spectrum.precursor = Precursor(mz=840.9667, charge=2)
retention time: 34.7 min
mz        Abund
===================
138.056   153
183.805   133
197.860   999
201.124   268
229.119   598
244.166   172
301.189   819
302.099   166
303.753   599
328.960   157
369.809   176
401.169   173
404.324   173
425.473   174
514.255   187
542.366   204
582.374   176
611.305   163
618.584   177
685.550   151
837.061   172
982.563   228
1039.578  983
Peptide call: VEGDLKGPEVDLKGPK, low; VEGDLKGPEVDIKGPK, low
I/L variants: identical fragment masses.
Measured neutral mass: 1679.919 Da
Annotation for the leading candidate: a2 (201.124), b2 (229.119), y2 (244.166), y3 (301.189), int(EGD) (302.099), b4 (401.169), b5 (514.255), y5 (542.366), y9 (982.563), y10 (1039.578)

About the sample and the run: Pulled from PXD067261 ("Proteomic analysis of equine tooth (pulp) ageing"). The biological source of the sample is Equus caballus. Recorded for this sample: material: dental pulp of cheek tooth; extract: guanidine hydrochloride extract. The proteins underwent trypsin digestion. The data come from Q Exactive HF.